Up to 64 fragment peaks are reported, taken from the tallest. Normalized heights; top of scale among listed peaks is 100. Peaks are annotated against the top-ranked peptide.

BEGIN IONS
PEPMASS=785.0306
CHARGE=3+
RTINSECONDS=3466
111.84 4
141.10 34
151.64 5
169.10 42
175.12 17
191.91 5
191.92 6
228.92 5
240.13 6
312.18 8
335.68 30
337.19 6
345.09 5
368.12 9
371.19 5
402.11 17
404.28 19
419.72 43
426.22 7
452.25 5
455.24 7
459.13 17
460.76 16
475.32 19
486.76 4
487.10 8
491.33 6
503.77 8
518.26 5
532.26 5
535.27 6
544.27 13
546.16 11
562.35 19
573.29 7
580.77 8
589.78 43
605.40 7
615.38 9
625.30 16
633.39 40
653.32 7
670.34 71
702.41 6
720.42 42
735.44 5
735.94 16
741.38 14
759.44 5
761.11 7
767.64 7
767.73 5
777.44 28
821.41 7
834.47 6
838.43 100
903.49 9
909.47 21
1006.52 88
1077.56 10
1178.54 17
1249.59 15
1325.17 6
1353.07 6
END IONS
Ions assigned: 175.12 [y1] | 312.18 [y2] | 426.22 [y3] | 573.29 [y4] | 670.34 [y5] | 335.68 [y5^2] | 741.38 [y6] | 371.19 [y6^2] | 838.43 [y7] | 419.72 [y7^2] | 909.47 [y8] | 455.24 [y8^2] | 1006.52 [y9] | 503.77 [y9^2] | 1077.56 [y10] | 404.28 [b1] | 475.32 [b2] | 562.35 [b3] | 633.39 [b4] | 720.42 [b5] | 777.44 [b6] | 834.47 [b7] | 653.32 [y5-17] | 821.41 [y7-17] | 615.38 [b4-18] | 702.41 [b5-18] | 759.44 [b6-18] | 903.49 [b8-98] | 1178.54 [b10-98] | 1249.59 [b11-98] | 605.40 [a4] | 141.10 [int AP-28] | 169.10 [int AP] | 240.13 [int APA] | 337.19 [int APAP]
Candidate sequences:
* (tmtpro)-VASASGGS(ph)C(cam)DAPAPAPFNHR (confident, 99%)
Formula: C90[13C]7H151N28[15N]2O34PS | Monoisotopic mass: 2352.0643 Da | Precursor mass error: +2.4 ppm | Explained intensity: 74% | Bond coverage: 17 of 19 | From protein: Drebrin (Dbn1, Q9QXS6) | Measured neutral mass: 2352.070 Da

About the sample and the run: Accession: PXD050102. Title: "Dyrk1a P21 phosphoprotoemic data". organism=Mus musculus. Proteins were cut into peptides with trypsin. The fragmentation method was HCD, and the measurements were made on Orbitrap Fusion.